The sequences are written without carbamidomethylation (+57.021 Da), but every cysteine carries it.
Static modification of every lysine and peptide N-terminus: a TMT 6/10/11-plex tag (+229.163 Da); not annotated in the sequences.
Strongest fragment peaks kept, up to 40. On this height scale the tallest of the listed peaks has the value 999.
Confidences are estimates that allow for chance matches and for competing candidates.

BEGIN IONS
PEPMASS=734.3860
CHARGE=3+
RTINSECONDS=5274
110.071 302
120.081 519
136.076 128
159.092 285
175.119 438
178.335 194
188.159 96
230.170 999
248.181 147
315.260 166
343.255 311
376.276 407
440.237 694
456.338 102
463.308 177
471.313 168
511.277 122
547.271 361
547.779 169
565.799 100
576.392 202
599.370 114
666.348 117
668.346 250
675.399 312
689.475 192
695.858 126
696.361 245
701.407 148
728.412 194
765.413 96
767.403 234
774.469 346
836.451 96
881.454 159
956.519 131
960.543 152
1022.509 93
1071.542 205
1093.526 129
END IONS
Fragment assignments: none
Rank 1: unidentified

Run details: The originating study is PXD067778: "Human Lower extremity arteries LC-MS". The sample derives from Homo sapiens. The sample: material: lower extremity artery. The digestion used trypsin. The spectra come from TripleTOF 5600, and fragmentation was by HCD.